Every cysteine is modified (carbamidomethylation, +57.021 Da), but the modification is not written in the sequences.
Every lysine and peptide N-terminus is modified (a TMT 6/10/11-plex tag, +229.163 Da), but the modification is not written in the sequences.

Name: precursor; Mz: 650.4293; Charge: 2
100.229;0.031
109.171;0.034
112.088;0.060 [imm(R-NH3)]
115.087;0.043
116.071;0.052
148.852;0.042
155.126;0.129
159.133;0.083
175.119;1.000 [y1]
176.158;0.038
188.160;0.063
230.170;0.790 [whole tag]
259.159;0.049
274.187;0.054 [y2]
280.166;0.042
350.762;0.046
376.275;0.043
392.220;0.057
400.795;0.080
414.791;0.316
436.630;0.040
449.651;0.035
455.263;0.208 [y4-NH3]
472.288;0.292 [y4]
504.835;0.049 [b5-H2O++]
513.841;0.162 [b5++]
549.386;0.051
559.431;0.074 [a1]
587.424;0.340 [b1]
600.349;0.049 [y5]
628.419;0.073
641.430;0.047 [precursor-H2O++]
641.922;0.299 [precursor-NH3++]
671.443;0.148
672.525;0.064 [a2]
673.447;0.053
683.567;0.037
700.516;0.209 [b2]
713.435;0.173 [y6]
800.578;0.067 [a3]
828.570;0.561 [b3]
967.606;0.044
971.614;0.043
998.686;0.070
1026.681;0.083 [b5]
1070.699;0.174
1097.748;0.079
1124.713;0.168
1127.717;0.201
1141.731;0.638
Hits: {"KLQPTVR": "90%"}
Mods: only the fixed ones | Chemical formula: C53[13C]8H108N14[15N]2O14 | Monoisotopic mass: 1298.8440 Da | Explained intensity: 60% | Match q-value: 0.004 | Residues the ladder does not order: P4-T5

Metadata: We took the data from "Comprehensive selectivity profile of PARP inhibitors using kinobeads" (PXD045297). The sample under study is from Homo sapiens. Sample details: material: lysate mix of HEK293, K-562, HepG2 cells and placenta; method: kinobeads pull-down, TMT labelled. The protein sample was treated with trypsin for digestion.